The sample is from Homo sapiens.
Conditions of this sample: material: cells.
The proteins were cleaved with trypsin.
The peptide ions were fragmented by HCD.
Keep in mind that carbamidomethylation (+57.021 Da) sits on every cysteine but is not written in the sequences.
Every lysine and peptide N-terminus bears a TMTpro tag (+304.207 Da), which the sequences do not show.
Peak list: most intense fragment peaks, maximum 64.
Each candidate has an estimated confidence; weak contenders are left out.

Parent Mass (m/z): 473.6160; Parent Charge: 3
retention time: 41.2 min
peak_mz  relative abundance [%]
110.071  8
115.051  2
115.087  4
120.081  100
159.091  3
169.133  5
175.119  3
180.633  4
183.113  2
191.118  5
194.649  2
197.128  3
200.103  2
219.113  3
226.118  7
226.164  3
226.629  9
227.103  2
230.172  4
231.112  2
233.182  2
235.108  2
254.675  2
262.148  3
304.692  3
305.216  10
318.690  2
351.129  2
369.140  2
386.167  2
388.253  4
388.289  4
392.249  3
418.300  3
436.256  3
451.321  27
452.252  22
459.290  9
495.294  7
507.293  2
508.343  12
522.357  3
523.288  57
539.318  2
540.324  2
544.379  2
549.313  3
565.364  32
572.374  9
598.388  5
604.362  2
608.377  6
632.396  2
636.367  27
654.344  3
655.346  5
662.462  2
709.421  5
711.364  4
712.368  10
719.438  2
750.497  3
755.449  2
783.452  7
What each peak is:
- int GG, 115.05
- imm(F), 120.08
- int FA-CO, 191.12
- int FA, 219.11
- y1 2+, 226.16
- y2 2+, 254.68
- cleaved tag, 305.22
- y1, 451.32
- b1, 452.25
- b2-CH4SO, 459.29
- a2, 495.29
- y2, 508.34
- b2, 523.29
- y3, 565.36
- b3-CH4SO, 572.37
- a3, 608.38
- b3, 636.37
- b4-CH4SO, 719.44
Best hit: M[+15.9949]ALFAGGK (confidence 0.99)
Mods: oxidation on M1
Molecular formula: C52[13C]14H109N11[15N]4O16S
Calculated monoisotopic mass: 1417.8249 Da
Precursor mass error: +0.9 ppm
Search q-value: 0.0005
Neutral mass: 1417.826 Da